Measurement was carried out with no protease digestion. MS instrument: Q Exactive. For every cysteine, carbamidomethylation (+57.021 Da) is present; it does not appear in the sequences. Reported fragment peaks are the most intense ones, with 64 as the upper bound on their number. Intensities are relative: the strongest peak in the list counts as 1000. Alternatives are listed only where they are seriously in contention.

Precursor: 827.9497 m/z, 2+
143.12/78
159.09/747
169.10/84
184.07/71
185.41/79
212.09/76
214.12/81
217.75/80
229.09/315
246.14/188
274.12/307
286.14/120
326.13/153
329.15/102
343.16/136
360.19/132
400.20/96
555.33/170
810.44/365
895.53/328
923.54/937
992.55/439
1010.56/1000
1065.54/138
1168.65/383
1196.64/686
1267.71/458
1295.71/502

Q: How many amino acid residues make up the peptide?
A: Its length is 15 residues.

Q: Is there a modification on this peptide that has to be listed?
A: No reportable modification.

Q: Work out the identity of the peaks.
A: 246.14 = y2 +NL, 360.19 = y3 +N, 286.14 = b3 +AVD, 555.33 = b5 +IR, 810.44 = b8 +SPA, 923.54 = b9 +I, 1010.56 = b10 +S, 1196.64 = b11 +W, 1295.71 = b12 +V, 343.16 = y3-17, 992.55 = b10-18, 143.12 = a2, 895.53 = a9, 1168.65 = a11, 1267.71 = a12, 169.10 = int(PA), 214.12 = int(VN), 229.09 = int(NN), 274.12 = int(SW), 400.20 = int(WVN), 159.09 = imm(W)

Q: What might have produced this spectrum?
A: AVDIRSPAISWVNNL
ID confidence: 0.99

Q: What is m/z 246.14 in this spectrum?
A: At m/z 246.14: y2, corresponding to the last 2 residues (NL), charge 1+.